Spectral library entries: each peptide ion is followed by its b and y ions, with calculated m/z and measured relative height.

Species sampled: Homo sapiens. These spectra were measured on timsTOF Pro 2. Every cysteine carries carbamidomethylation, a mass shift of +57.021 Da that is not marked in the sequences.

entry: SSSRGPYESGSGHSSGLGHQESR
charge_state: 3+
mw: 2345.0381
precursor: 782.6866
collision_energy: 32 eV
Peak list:
519.252 = 61 = y4; 597.784 = 61 = y11^2
656.311 = 63 = y5; 713.333 = 100 = y6
732.311 = 51 = b15^2; 735.342 = 73 = b7
817.364 = 65 = b17^2; 826.417 = 27 = y7
951.417 = 48 = b9; 970.470 = 31 = y9
1042.954 = 55 = b21^2; 1057.502 = 38 = y10
1095.470 = 19 = b11

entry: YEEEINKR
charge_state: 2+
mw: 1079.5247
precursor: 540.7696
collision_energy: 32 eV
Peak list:
293.113 = 10 = b2; 303.214 = 9 = y2
417.257 = 24 = y3; 422.156 = 30 = b3
530.341 = 28 = y4; 551.198 = 7 = b4
659.383 = 49 = y5; 664.282 = 10 = b5
788.426 = 100 = y6; 917.469 = 24 = y7

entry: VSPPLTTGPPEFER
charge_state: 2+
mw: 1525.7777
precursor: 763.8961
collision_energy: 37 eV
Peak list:
284.160 = 64 = b3; 494.297 = 45 = b5
595.345 = 71 = b6; 753.414 = 49 = b8
774.378 = 100 = y6; 831.400 = 27 = y7
932.447 = 32 = y8; 1033.495 = 61 = y9
1146.579 = 68 = y10; 1243.632 = 80 = y11
1340.684 = 31 = y12

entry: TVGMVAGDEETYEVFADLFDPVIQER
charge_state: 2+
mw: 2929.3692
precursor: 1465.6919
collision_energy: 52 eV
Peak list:
545.304 = 49 = y4; 616.312 = 100 = b7
741.425 = 66 = y6; 856.452 = 50 = y7
1003.521 = 43 = y8; 1481.646 = 66 = b14

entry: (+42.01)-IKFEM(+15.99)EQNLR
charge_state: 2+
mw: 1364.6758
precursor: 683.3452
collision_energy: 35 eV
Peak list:
284.197 = 100 = b2; 288.203 = 40 = y2
402.246 = 32 = y3; 431.265 = 52 = b3
530.305 = 53 = y4; 560.308 = 47 = b4
659.347 = 12 = y5; 707.343 = 7 = b5
806.383 = 24 = y6; 836.386 = 28 = b6
935.425 = 41 = y7; 964.444 = 43 = b7
1082.494 = 55 = y8; 1191.571 = 33 = b9

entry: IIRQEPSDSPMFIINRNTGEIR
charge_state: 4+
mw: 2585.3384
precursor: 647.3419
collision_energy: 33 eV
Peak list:
288.203 = 28 = y2; 417.246 = 21 = y3
470.248 = 22 = b8^2; 474.267 = 22 = y4
511.335 = 32 = b4; 513.764 = 30 = b9^2
536.797 = 34 = y9^2; 562.291 = 26 = b10^2
593.339 = 100 = y10^2; 640.378 = 18 = b5
666.873 = 34 = y11^2; 732.393 = 68 = y12^2
737.430 = 11 = b6; 780.919 = 21 = y13^2
824.435 = 27 = y14^2; 824.462 = 24 = b7
871.451 = 14 = b15^2; 881.949 = 34 = y15^2
925.465 = 34 = y16^2; 939.489 = 18 = b8
973.991 = 18 = y17^2; 1026.521 = 26 = b9
1038.513 = 14 = y18^2; 1085.557 = 13 = b19^2
1123.574 = 3 = b10; 1254.615 = 3 = b11

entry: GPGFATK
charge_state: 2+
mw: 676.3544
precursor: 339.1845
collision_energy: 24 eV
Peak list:
212.103 = 18 = b3; 248.160 = 13 = y2
319.198 = 20 = y3; 359.171 = 19 = b4
430.208 = 5 = b5; 466.266 = 16 = y4
523.287 = 100 = y5; 531.256 = 12 = b6
620.340 = 8 = y6

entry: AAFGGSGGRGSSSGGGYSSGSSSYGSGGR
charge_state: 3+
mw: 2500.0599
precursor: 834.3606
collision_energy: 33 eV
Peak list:
289.162 = 83 = y3; 290.150 = 38 = b3
376.194 = 80 = y4; 404.193 = 27 = b5
433.215 = 55 = y5; 540.247 = 75 = b13^2
544.734 = 71 = y12^2; 596.279 = 79 = y6
597.268 = 10 = b15^2; 625.779 = 57 = b16^2
626.265 = 29 = y13^2; 683.311 = 26 = y7
707.311 = 53 = b17^2; 711.798 = 48 = y16^2
750.827 = 49 = b18^2; 755.314 = 67 = y17^2
761.369 = 45 = b9; 770.343 = 23 = y8
794.343 = 52 = b19^2; 798.830 = 44 = y18^2
822.854 = 36 = b20^2; 857.375 = 45 = y9
866.370 = 56 = b21^2; 870.856 = 58 = y20^2
909.885 = 78 = b22^2; 914.396 = 100 = y10
953.402 = 17 = b23^2; 977.418 = 61 = y22^2
1001.428 = 48 = y11; 1005.928 = 60 = y23^2
1034.933 = 85 = b24^2; 1049.444 = 49 = y24^2
1063.444 = 55 = b25^2; 1077.955 = 68 = y25^2
1079.486 = 48 = b13; 1088.460 = 44 = y12
1106.466 = 69 = y26^2; 1106.960 = 41 = b26^2
1136.508 = 40 = b14; 1180.000 = 51 = y27^2
1193.529 = 37 = b15; 1250.551 = 21 = b16
1251.524 = 50 = y13; 1413.614 = 51 = b17
1596.652 = 25 = y18

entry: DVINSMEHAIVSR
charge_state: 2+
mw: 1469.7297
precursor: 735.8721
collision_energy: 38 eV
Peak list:
262.151 = 23 = y2; 361.219 = 43 = y3
442.230 = 37 = b4; 474.303 = 38 = y4
529.262 = 30 = b5; 545.341 = 39 = y5
682.399 = 14 = y6; 789.345 = 33 = b7
811.442 = 54 = y7; 926.404 = 32 = b8
942.483 = 26 = y8; 997.441 = 41 = b9
1029.515 = 100 = y9; 1110.525 = 39 = b10
1143.557 = 36 = y10; 1209.593 = 50 = b11
1256.642 = 26 = y11

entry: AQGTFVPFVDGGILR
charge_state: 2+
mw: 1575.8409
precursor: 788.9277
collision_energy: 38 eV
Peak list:
257.124 = 31 = b3; 358.172 = 27 = b4
401.287 = 29 = y3; 505.241 = 23 = b5
515.330 = 25 = y5; 604.309 = 48 = b6
630.357 = 21 = y6; 729.425 = 18 = y7
848.430 = 28 = b8; 876.494 = 5 = y8
947.499 = 25 = b9; 973.547 = 100 = y9
1072.615 = 22 = y10; 1219.683 = 40 = y11
1320.731 = 16 = y12; 1377.753 = 10 = y13

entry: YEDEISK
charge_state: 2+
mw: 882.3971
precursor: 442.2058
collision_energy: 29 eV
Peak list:
234.145 = 12 = y2; 293.113 = 36 = b2
347.229 = 36 = y3; 408.140 = 21 = b3
476.271 = 5 = y4; 537.183 = 36 = b4
591.298 = 50 = y5; 720.341 = 100 = y6